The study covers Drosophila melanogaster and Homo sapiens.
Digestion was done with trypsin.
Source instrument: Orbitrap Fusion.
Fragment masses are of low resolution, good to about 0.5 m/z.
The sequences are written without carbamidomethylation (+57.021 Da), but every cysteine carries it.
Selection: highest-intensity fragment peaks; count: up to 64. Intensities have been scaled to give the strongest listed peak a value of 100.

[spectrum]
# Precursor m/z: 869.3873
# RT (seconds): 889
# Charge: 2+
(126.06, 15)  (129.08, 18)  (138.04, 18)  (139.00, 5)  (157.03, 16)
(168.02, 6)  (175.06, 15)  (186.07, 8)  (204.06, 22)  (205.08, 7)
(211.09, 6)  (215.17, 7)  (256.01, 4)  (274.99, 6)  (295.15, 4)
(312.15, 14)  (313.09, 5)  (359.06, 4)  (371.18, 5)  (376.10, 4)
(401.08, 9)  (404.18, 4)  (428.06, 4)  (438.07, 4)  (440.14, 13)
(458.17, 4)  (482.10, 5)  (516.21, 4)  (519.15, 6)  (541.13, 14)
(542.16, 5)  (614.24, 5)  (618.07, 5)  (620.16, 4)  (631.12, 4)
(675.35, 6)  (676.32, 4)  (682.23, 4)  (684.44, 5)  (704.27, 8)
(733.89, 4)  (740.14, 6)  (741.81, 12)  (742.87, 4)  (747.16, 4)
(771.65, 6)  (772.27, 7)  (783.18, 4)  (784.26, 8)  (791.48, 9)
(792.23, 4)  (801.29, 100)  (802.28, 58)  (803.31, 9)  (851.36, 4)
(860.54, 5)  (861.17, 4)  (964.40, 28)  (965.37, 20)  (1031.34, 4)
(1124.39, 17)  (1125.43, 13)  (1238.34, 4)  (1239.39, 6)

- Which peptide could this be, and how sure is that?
  1. GVVDENCYPYTQHR (secure, 99%)

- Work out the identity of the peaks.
  129.08 [a_2+] | 157.03 [b_2+] | 175.06 [y_1+] | 256.01 [b_3+] | 295.15 [y_2-NH3+] | 312.15 [y_2+] | 371.18 [b_4+] | 440.14 [y_3+] | 482.10 [b_5-H2O+] | 541.13 [y_4+] | 542.16 [y_4+ M+1] | 614.24 [b_6+] | 704.27 [y_5+] | 741.81 [y_11++] | 784.26 [y_6-NH3+] | 791.48 [y_12++] | 801.29 [y_6+] | 802.28 [y_6+ M+1] | 964.40 [y_7+] | 965.37 [y_7+ M+1] | 1124.39 [y_8+] | 1125.43 [y_8+ M+1]